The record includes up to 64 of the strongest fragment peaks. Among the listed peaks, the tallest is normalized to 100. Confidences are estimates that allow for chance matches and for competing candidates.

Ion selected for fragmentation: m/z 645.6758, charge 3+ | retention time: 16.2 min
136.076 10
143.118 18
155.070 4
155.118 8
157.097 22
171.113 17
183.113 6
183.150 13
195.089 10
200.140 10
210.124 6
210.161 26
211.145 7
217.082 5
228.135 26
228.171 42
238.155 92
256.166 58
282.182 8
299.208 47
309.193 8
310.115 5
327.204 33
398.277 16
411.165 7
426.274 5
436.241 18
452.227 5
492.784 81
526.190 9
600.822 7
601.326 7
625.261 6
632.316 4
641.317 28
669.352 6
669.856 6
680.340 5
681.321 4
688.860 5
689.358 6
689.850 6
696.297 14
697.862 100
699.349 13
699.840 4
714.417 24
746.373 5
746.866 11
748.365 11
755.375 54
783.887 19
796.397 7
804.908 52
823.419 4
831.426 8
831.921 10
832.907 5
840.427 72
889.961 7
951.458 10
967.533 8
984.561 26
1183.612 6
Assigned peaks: 143.118 [int(VA-CO)], 157.097 [b1], 171.113 [int(VA)], 183.150 [int(PI-CO)], 195.089 [int(GH)], 211.145 [int(PI)], 217.082 [int(TD)], 228.171 [a2], 238.155 [b2-H2O], 256.166 [b2], 299.208 [a3], 309.193 [b3-H2O], 310.115 [int(DGH)], 327.204 [b3], 398.277 [a4], 411.165 [int(DGHT)], 426.274 [b4], 492.784 [y8^2], 600.822 [y10^2], 601.326 [y10^2 13C], 669.352 [y11^2], 669.856 [y11^2 13C], 688.860 [y12-H2O^2], 689.358 [y12-H2O^2 13C], 697.862 [y12^2], 714.417 [y6], 746.373 [y13-H2O^2], 746.866 [y13-NH3^2], 755.375 [y13^2], 796.397 [y14-NH3^2], 804.908 [y14^2], 831.426 [y15-H2O^2], 831.921 [y15-NH3^2], 840.427 [y15^2], 889.961 [y16^2], 951.458 [b9], 967.533 [y8-NH3], 984.561 [y8], 1183.612 [y10-NH3]
Best candidate: [+27.9949]-KVAVDGHTDNRPIRSEL (75%); K[+27.9949]VAVDGHTDNRPIRSEL (10%)
These differ only in where the modification sits.
Source protein: Putative Outer membrane protein, OmpA/MotB family (NITMOv2_0198, A0A0K2G6R5) | Organism: Nitrospira moscoviensis | Observed mass: 1934.006 Da

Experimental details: The material is from Nitrospira moscoviensis. The sample: strain: M-1; genome: NZ_CP011801.1; material: cells; medium: NOB mineral salts medium with nitrite; setting: membrane bioreactor, steady state; extract: membrane protein fraction (DDM solubilised). Digest: chymotrypsin. Note that the instrument was Q Exactive.